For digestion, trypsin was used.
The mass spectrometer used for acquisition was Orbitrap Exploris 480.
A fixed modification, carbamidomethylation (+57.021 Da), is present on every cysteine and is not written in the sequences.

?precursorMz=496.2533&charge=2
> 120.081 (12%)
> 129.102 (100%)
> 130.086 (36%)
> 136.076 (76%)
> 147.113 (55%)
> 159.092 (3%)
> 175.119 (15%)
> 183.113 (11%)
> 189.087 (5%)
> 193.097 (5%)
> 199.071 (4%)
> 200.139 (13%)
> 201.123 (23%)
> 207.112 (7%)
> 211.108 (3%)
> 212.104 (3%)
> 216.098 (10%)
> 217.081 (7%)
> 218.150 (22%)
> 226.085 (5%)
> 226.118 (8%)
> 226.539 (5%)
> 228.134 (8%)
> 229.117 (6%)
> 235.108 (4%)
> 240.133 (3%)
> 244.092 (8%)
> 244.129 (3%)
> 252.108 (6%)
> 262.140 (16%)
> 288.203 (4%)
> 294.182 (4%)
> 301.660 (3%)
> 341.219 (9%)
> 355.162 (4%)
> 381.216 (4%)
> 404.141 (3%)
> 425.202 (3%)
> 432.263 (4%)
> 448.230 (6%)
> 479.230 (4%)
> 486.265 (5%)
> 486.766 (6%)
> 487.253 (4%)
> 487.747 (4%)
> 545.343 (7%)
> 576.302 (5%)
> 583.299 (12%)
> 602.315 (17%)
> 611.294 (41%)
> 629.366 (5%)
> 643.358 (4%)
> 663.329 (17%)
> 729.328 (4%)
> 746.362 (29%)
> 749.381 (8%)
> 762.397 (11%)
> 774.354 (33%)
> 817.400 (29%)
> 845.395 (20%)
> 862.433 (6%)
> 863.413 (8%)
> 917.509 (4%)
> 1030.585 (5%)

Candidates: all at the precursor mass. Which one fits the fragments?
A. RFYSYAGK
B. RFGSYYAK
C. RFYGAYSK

B, that is, RFGSYYAK.

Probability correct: 98%
Explained peaks:
- immonium F, 120.081
- y1-H2O, 129.102
- y1-NH3, 130.086
- immonium Y, 136.076
- y1, 147.113
- y2-H2O, 200.139
- y2-NH3, 201.123
- int. YA-CO, 207.112
- y2, 218.150
- int. YA, 235.108
- y3, 381.216
- b4, 448.230
- p-H2O(2+), 487.253
- a5, 583.299
- b5, 611.294
- a6, 746.362
- b6, 774.354
- a7, 817.400
- b7, 845.395